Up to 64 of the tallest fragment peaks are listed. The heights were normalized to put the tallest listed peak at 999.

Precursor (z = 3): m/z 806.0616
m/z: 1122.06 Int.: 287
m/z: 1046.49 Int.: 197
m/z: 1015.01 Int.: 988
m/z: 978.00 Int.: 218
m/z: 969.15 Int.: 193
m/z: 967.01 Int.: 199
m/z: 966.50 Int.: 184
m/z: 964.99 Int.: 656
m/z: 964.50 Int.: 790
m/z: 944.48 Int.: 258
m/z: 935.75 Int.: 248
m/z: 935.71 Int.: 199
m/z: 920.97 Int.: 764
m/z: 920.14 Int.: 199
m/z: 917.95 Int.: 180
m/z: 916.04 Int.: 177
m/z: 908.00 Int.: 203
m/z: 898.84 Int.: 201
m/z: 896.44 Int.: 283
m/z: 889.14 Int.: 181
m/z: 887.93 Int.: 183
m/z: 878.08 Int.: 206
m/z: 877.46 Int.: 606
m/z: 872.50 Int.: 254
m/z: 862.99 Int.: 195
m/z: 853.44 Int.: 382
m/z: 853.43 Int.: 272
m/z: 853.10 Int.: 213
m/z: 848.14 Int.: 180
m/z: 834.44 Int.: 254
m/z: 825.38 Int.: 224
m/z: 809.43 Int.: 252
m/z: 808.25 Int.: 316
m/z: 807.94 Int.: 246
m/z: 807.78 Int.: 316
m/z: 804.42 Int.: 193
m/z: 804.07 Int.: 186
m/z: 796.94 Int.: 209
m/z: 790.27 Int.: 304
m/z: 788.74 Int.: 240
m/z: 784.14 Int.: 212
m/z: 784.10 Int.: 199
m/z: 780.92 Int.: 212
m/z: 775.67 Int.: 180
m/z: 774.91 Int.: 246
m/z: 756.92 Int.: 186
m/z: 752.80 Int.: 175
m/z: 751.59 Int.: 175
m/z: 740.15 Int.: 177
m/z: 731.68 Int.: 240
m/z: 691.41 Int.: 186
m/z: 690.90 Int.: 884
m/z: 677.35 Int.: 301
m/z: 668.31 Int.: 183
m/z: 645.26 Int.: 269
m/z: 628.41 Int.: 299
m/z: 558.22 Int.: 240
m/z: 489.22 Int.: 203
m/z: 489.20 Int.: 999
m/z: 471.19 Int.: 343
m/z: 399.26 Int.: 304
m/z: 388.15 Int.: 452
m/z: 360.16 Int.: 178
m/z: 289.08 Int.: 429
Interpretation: (+42.01)-MDVTSSSGGGDPRQIEETKPLLG (confidence 90%)
PTMs: acetylation on the N-terminus
Calculated monoisotopic mass: 2415.1588 Da
Mass error: +1.7 ppm
Intensity explained: 41%
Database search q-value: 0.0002
Source protein: C-Maf-inducing protein (Cmip, Q9D486)
Protein positions: 1-23
Stretches of unproven order: S7-D11, P12-R13, Q14-E17, T18-K19, P20-G23
Identified fragments: 489.20 -> b4, 1015.01 -> y20²⁺, 690.90 -> y12²⁺, 964.50 -> y19²⁺, 920.97 -> y18²⁺, 877.46 -> y17²⁺, 388.15 -> b3, 289.08 -> b2, 471.19 -> b4-H2O, 399.26 -> y4, 628.41 -> y6, 1122.06 -> y22²⁺, 645.26 -> b13²⁺, 558.22 -> b5-H2O, 360.16 -> a3

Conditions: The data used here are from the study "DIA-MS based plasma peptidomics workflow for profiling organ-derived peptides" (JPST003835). The material is from Mus musculus. Experimental condition: material: kidney; extract: endogenous peptide extract. No protease was used to prepare these peptides. Spectra from timsTOF HT.